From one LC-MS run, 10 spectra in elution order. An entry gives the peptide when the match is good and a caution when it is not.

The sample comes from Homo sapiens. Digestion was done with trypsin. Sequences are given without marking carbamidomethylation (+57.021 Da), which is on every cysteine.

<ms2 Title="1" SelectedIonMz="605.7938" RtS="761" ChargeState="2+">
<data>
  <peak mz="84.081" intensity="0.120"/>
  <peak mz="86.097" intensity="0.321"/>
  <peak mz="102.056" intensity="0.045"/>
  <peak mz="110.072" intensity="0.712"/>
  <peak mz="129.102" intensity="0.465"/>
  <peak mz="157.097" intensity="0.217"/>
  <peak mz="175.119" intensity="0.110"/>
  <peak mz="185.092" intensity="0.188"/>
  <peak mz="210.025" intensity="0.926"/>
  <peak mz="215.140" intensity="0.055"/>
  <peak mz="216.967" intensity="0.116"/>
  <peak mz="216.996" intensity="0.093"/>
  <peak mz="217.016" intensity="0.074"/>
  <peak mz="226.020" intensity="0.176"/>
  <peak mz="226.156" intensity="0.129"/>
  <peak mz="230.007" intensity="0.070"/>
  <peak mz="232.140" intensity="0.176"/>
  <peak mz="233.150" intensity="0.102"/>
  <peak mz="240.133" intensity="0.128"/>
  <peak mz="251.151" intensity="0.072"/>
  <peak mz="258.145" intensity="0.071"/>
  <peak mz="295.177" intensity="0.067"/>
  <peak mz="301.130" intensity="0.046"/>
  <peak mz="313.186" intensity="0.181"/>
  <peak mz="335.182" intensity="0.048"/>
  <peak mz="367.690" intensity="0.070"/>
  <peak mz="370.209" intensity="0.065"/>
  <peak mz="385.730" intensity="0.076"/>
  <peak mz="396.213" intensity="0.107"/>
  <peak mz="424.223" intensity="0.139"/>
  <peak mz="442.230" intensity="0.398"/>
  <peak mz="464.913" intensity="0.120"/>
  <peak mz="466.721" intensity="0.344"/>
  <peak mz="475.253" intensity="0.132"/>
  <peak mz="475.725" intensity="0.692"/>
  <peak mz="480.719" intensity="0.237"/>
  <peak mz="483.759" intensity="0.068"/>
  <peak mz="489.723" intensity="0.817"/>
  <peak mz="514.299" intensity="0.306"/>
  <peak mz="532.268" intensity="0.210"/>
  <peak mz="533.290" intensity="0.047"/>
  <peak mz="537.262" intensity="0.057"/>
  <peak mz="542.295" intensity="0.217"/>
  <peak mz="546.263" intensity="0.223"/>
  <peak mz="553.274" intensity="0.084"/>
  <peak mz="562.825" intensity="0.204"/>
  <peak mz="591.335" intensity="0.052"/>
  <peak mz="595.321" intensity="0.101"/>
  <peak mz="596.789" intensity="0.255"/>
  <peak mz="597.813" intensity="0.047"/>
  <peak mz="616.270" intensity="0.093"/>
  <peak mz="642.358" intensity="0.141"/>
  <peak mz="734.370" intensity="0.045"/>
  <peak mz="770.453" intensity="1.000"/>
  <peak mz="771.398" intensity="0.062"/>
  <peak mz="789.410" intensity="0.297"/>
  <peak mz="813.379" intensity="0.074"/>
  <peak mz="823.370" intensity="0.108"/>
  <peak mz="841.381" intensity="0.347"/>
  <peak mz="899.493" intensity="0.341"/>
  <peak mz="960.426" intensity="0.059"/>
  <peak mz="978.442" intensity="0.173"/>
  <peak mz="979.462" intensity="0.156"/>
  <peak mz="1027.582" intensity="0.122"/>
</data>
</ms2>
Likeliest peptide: EDSQRPGAHLT
P(correct): 99%
Termini: one end was not made by the enzyme
Order taken from the database: E1-D2, S3-R5, P6-A8
Labelled peaks:
86.097 imm. L/I
102.056 a1
110.072 imm. H
215.140 y2-H2O
233.150 y2
370.209 y3
480.719 b9-H2O++
483.759 y9++
489.723 b9++
532.268 y10-H2O++
537.262 b10-H2O++
546.263 b10++
595.321 y6
596.789 prec-H2O++
616.270 b5
823.370 b8-H2O
841.381 b8
960.426 b9-H2O
978.442 b9

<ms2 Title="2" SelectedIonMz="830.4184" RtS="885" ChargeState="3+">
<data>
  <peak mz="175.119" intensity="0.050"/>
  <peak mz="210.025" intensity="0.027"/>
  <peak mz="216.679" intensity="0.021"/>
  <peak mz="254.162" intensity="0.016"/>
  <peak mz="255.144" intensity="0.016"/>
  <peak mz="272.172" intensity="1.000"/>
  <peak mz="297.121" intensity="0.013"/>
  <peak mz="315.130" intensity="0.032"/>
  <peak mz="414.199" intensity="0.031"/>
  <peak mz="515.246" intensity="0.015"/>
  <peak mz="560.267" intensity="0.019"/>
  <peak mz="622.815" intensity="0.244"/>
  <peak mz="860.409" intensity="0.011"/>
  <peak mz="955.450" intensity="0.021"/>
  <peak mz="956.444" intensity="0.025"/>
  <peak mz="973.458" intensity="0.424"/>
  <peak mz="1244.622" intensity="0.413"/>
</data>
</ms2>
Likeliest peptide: none found

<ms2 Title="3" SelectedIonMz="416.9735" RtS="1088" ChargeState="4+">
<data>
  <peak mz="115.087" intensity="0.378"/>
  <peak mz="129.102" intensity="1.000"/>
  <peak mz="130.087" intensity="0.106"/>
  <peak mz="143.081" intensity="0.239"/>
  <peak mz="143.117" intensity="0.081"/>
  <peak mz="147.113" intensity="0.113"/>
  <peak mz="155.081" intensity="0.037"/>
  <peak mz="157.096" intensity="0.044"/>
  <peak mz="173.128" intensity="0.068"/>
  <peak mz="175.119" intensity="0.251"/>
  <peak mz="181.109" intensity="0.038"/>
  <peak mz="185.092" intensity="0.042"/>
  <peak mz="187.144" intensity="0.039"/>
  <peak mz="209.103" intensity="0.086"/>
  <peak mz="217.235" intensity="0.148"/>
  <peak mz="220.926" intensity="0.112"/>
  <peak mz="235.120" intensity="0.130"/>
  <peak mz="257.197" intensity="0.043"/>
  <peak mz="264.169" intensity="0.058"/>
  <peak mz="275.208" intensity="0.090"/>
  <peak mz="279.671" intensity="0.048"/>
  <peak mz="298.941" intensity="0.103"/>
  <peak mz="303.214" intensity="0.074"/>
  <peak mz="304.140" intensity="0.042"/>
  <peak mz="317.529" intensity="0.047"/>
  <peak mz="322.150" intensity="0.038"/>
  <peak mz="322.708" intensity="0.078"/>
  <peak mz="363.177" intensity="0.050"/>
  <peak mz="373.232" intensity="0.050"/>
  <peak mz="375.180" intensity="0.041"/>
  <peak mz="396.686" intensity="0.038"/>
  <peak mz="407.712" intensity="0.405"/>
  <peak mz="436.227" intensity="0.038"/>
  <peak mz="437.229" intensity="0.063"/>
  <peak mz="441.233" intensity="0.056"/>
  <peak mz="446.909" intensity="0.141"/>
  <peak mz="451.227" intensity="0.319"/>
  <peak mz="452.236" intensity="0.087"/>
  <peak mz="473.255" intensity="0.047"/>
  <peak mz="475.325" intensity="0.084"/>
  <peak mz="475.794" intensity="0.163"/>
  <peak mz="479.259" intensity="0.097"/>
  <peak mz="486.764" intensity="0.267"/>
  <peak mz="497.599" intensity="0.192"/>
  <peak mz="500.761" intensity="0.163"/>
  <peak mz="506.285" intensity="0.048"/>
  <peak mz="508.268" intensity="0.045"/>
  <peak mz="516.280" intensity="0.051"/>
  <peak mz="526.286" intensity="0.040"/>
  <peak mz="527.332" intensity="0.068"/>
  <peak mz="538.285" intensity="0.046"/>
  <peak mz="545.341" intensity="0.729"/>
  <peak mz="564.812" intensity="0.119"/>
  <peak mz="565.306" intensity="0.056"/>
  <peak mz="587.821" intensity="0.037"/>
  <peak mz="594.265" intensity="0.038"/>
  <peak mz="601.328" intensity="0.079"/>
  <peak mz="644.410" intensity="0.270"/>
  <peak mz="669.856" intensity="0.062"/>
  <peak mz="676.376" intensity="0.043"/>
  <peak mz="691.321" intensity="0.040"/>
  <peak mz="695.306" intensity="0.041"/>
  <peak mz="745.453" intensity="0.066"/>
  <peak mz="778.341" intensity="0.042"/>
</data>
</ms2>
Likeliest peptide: AASPHAVDGNTVELKR
P(correct): 99%
Species: Homo sapiens
Termini: one end was not made by the enzyme
Order taken from the database: A6-V7, G9-N10, E13-L14
Labelled peaks:
115.087 a2
143.081 b2
175.119 y1
264.169 y4-H2O++
303.214 y2
304.140 SPH-H2O internal
322.150 SPH internal
322.708 y5++
373.232 y6++
375.180 b8++
446.909 y12+++
479.259 y13+++
508.268 y14+++
516.280 y9++
527.332 y4-H2O
545.341 y4
601.328 y11++
644.410 y5
669.856 y12++
745.453 y6

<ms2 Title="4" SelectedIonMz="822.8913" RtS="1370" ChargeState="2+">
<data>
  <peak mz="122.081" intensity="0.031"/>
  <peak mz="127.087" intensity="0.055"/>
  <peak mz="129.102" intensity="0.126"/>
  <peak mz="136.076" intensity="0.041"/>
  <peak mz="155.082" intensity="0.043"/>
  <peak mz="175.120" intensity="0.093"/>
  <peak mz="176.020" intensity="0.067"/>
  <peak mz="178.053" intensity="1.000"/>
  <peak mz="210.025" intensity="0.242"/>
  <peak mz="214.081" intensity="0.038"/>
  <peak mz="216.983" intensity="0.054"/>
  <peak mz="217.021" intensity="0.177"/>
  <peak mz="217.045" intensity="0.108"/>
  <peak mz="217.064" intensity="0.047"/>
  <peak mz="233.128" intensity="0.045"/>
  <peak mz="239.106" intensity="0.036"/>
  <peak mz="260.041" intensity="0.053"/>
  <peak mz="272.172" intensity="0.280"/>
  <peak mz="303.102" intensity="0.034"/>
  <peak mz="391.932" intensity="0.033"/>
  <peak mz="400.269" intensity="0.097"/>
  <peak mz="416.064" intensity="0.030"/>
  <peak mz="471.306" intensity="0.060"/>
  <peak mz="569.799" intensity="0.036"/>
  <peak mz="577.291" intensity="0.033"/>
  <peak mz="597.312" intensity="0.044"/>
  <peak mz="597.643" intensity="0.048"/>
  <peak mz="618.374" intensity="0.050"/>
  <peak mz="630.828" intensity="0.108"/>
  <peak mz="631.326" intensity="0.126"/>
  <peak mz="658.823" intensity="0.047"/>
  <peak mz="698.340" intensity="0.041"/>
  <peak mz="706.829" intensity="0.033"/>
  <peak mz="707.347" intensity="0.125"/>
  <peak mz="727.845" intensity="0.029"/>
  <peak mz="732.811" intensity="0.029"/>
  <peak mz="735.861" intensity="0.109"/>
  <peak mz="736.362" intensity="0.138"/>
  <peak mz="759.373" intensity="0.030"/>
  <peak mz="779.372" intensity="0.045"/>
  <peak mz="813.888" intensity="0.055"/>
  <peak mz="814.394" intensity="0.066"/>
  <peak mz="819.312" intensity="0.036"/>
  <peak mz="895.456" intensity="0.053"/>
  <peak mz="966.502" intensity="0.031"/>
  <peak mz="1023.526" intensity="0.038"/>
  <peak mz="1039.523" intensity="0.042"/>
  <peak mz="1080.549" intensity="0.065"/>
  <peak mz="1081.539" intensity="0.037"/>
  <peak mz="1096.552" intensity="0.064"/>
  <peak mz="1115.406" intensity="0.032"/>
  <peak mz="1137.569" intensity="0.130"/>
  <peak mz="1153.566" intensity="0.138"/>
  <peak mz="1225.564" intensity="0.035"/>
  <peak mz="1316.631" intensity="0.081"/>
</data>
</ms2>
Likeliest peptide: unknown

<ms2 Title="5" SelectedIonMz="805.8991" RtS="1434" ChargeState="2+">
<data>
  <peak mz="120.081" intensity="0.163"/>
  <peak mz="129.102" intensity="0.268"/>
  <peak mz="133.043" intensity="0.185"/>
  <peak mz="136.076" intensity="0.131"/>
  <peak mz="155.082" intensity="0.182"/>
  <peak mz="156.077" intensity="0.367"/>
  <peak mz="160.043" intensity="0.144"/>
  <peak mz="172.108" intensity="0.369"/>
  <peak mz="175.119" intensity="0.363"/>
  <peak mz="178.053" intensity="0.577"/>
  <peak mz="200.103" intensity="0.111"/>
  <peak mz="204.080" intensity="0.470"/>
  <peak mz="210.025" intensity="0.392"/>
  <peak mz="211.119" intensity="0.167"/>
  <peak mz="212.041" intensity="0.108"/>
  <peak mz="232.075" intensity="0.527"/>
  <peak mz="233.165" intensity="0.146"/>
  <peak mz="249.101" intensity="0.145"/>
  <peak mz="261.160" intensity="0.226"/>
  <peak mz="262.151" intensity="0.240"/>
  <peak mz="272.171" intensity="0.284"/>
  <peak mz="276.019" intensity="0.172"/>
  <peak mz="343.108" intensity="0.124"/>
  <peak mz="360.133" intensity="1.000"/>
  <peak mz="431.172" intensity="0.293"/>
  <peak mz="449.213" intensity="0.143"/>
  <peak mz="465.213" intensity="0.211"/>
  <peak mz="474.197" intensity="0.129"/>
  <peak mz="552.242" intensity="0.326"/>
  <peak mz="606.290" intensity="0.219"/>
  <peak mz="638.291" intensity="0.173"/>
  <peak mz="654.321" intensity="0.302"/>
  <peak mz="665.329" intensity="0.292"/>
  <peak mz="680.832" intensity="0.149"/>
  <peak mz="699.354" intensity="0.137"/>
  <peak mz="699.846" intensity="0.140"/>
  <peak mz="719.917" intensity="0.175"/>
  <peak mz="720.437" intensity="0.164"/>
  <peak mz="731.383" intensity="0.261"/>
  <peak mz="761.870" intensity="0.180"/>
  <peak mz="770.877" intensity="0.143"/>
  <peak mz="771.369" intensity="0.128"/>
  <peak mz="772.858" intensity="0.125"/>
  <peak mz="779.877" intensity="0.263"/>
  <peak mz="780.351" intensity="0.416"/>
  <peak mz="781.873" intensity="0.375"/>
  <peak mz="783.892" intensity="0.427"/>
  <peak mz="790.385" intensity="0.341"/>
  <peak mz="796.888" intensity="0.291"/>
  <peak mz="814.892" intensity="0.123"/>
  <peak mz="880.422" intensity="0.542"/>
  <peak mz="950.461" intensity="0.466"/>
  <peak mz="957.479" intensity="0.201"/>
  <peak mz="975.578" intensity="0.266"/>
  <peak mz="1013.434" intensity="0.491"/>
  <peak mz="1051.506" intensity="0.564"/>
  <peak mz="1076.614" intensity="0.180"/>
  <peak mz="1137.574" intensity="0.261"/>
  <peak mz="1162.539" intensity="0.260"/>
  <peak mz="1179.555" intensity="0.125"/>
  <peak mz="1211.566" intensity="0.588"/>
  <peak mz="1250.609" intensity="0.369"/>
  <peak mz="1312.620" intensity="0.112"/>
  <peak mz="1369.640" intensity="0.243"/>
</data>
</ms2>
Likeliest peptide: GR(+28.03)GTPAYPESTFGSR
P(correct): 90%
Species: Homo sapiens
Order taken from the database: G1-R2, P5-Y7, P8-E9, S10-G13
Labelled peaks:
120.081 imm. F
136.076 imm. Y
175.119 y1
262.151 y2
449.213 y4-NH3
606.290 y11++
654.321 y6
731.383 b7
796.888 prec-H2O++
880.422 y8
957.479 b9
1211.566 y11
1312.620 y12
1369.640 y13

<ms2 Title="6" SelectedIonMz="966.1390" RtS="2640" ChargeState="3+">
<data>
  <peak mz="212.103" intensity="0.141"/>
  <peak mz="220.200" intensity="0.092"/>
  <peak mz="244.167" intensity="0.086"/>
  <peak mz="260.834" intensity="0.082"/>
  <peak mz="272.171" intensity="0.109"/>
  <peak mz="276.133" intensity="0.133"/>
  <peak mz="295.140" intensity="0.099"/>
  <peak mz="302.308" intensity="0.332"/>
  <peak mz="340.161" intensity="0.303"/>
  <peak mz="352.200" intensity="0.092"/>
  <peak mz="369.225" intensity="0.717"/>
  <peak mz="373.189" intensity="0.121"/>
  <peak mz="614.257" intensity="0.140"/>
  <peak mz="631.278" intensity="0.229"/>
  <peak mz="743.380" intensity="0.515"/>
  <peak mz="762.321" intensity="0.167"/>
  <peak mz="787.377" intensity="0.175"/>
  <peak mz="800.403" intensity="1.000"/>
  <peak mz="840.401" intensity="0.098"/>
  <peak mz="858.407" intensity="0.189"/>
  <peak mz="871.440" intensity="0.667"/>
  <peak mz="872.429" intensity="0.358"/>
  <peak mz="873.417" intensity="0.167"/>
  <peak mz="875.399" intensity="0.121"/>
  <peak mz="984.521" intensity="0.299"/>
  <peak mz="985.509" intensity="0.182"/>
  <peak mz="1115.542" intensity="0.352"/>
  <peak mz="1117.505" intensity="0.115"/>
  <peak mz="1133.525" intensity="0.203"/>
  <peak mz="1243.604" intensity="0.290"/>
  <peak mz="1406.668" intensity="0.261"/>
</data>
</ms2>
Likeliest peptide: MLQTQNAAFQPNQYQM(+15.99)LAGPGGYPPR selected as M+2
P(correct): 70%
Other possibilities: MLQTQNAAFQP(+15.99)NQYQMLAGPGGYPPR selected as M+2 (10%)
Too few site-determining ions to place the modification firmly.
Species: Homo sapiens
Labelled peaks under the best match:
212.103 PN internal
272.171 y2
276.133 FQ internal
340.161 QPN internal
352.200 y3-NH3
369.225 y3
373.189 b3
631.278 PNQYQ internal
743.380 y7
787.377 b7
800.403 y8
840.401 b8-H2O
858.407 b8
871.440 y9
984.521 y10
1115.542 b10-H2O
1133.525 b10

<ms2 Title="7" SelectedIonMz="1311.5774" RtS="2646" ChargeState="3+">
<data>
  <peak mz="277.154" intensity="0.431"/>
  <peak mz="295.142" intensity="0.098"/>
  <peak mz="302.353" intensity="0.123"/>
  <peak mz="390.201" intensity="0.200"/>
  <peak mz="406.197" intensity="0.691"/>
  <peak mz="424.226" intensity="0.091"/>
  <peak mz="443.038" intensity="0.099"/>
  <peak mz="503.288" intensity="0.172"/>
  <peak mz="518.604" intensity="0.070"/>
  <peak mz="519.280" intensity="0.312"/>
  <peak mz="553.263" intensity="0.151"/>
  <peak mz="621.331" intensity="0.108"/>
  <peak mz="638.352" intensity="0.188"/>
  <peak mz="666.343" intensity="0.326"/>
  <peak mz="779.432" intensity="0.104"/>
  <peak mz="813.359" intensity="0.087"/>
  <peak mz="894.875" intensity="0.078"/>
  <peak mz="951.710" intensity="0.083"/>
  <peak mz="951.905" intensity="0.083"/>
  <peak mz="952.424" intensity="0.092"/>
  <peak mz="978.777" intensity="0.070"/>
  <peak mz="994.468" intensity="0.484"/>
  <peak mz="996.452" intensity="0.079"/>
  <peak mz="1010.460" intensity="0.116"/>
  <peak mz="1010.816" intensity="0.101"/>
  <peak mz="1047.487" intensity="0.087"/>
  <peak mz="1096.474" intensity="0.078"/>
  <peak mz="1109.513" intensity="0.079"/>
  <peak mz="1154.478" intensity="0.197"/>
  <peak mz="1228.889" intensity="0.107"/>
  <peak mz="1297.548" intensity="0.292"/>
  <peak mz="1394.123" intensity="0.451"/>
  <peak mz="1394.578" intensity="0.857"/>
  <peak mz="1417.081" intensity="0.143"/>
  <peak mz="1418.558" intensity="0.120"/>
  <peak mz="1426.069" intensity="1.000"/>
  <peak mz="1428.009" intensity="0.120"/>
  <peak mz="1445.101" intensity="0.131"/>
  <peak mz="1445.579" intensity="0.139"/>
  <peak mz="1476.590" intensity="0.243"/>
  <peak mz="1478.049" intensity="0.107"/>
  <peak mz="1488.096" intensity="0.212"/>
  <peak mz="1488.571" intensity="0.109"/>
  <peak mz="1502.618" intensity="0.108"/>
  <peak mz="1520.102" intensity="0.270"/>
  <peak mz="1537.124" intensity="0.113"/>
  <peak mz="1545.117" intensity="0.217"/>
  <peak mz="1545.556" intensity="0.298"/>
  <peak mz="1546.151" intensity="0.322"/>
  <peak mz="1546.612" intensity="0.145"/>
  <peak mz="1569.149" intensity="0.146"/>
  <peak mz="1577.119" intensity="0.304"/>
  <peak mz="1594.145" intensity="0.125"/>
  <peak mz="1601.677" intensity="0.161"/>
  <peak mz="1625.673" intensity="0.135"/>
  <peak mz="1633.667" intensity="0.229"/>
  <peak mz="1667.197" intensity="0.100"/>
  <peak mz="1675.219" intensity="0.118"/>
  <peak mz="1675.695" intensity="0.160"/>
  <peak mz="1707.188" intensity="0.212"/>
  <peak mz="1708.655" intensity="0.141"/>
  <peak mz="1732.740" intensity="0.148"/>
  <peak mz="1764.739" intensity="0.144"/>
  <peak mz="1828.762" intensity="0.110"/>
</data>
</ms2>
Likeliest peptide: YIELFLNSTPGGGSGMGGSGM(+15.99)GGYGRDGMDNQGGYGSVGR selected as M+1
P(correct): 75%
Other possibilities: YIELFLNSTPGGGSGM(+15.99)GGSGMGGYGRDGMDNQGGYGSVGR selected as M+1 (10%)
Too few site-determining ions to place the modification firmly.
Species: Homo sapiens
Labelled peaks under the best match:
277.154 b2
390.201 ELF internal
406.197 b3
519.280 b4
638.352 a5
666.343 b5
779.432 b6
813.359 y16++
894.875 y17++
951.905 y19++
994.468 y10
1109.513 y11
1154.478 y24++
1297.548 y13
1394.578 y14-H2O
1417.081 y31-H2O++
1426.069 y31++
1476.590 y32++
1520.102 y33++
1577.119 y34++
1601.677 y35-CH4SO++
1625.673 y16
1633.667 y35++
1675.219 y36-CH4SO++
1707.188 y36++
1828.762 y18-NH3

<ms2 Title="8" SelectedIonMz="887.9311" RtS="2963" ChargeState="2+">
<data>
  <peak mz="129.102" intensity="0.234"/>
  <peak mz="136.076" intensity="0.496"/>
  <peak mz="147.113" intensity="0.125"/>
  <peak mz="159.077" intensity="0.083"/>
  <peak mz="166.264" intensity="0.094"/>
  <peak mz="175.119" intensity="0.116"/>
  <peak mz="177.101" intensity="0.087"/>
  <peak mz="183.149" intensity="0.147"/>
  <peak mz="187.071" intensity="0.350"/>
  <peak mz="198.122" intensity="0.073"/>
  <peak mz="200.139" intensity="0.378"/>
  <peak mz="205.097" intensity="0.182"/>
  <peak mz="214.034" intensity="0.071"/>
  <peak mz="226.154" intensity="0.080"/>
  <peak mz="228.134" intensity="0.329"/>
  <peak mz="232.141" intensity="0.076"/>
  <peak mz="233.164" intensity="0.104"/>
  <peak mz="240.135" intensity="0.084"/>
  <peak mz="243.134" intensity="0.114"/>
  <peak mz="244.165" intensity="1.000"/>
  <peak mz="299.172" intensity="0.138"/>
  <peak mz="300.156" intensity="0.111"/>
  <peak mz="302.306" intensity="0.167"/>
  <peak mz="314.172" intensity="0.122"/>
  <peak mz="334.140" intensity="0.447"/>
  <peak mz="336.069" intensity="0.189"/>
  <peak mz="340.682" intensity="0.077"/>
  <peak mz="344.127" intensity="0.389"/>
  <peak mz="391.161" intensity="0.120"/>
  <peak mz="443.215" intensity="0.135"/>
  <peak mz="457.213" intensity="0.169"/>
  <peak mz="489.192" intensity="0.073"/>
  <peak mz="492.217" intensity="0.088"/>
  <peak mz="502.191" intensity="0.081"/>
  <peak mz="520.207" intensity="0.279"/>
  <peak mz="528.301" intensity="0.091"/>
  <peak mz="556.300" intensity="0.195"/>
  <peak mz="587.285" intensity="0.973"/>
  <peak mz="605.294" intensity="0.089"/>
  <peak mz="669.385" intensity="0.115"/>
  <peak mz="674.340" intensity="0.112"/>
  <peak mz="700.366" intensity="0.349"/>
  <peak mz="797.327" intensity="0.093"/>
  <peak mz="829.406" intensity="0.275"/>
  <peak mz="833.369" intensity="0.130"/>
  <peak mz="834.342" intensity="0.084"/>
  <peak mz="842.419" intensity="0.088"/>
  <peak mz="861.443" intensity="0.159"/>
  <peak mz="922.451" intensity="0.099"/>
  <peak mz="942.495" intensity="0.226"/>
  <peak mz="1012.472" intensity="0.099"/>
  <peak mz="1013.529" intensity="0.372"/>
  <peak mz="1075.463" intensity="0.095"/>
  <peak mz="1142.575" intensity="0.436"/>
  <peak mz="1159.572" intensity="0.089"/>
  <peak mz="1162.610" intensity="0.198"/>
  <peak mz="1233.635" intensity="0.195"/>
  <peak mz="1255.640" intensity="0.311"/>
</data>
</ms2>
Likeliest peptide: GEFGEIEAIELPMDPK
P(correct): 99%
Species: Homo sapiens
Termini: one end was not made by the enzyme
Order taken from the database: G1-E2, P12-D14
Labelled peaks:
129.102 y1-H2O
147.113 y1
159.077 a2
177.101 FG-CO internal
187.071 b2
205.097 FG internal
226.154 y2-H2O
243.134 EI internal
244.165 y2
300.156 GEI internal
314.172 IEA internal
334.140 b3
344.127 PMD internal
391.161 b4
443.215 EIEA internal
457.213 LPMD internal
502.191 b5-H2O
520.207 b5
587.285 y5
700.366 y6
829.406 y7
833.369 b8
942.495 y8
1013.529 y9
1142.575 y10
1255.640 y11

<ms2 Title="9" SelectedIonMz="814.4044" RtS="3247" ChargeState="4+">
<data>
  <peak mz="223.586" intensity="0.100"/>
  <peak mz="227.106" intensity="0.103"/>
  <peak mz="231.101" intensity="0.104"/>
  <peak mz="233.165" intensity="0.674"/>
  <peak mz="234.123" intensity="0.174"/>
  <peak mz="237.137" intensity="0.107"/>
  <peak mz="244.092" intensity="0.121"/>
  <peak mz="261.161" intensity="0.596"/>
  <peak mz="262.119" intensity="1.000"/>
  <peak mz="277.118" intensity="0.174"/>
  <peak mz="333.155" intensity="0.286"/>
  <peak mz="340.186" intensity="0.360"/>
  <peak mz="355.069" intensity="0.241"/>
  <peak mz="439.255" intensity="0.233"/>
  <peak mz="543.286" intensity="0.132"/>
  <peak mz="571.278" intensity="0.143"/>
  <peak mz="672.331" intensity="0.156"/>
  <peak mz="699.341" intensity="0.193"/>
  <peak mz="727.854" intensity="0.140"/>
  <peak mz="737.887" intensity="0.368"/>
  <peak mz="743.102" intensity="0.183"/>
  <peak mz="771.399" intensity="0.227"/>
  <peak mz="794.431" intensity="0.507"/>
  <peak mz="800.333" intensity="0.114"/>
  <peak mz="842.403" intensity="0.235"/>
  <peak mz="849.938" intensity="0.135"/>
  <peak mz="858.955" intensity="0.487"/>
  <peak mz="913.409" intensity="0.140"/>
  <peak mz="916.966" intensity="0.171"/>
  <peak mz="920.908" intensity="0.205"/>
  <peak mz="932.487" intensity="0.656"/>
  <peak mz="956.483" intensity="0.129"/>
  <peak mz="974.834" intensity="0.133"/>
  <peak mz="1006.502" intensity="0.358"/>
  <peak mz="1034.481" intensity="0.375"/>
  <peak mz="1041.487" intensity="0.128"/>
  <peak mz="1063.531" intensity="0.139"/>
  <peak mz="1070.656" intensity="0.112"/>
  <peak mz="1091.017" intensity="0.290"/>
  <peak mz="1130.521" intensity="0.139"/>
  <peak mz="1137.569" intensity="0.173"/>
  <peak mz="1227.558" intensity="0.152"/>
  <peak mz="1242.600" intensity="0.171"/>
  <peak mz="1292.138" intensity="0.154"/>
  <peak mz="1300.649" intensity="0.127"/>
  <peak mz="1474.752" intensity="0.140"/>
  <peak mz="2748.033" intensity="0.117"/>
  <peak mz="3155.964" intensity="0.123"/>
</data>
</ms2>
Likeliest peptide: FNAPLEVTEENFFEICDELGVKRPSSVK
P(correct): 90%
Species: Homo sapiens
Termini: one end was not made by the enzyme
Order taken from the database: F1-N2, P4-L5, T8-E10, N11-F12, C16-E18, L19-K28
Labelled peaks:
234.123 a2
244.092 EN internal
262.119 b2
277.118 FE internal
333.155 b3
340.186 PLE internal
439.255 PLEV internal
543.286 b5
672.331 b6
737.887 y13++
771.399 b7
794.431 y14++
849.938 y15-H2O++
858.955 y15++
932.487 y16++
974.834 y25+++
1070.656 y10
1130.521 b10
1227.558 b11-NH3
1242.600 y21++
1292.138 y22++
1474.752 y13

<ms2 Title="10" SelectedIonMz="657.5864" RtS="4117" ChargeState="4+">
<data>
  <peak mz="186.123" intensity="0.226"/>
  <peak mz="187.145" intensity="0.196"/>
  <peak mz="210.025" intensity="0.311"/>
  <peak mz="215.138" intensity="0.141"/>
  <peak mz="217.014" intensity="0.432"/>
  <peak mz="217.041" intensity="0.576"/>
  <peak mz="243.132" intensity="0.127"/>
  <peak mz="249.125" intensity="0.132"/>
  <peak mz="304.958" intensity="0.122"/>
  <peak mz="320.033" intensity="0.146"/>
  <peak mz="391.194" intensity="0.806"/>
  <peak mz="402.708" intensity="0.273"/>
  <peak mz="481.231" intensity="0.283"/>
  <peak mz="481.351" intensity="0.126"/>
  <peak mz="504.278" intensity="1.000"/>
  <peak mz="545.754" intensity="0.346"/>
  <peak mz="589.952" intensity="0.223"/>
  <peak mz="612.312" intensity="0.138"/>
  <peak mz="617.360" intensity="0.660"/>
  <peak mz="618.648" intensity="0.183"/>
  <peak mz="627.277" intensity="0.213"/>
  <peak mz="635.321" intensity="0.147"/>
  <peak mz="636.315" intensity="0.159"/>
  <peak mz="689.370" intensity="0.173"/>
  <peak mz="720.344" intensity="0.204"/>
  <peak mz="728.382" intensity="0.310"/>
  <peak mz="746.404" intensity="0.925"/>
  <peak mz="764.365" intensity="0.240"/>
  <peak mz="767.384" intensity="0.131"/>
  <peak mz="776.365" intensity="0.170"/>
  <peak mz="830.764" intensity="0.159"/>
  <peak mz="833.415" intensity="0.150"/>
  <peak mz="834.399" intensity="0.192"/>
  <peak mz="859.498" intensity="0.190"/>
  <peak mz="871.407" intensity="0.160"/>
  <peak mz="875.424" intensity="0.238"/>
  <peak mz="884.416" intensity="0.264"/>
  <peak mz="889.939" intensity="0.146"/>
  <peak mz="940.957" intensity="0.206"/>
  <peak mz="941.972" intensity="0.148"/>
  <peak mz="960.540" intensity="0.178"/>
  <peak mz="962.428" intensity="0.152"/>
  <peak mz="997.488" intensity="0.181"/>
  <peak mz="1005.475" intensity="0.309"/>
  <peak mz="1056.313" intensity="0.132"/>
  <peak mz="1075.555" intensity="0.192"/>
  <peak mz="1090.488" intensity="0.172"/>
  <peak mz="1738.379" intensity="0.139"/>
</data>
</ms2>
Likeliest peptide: none found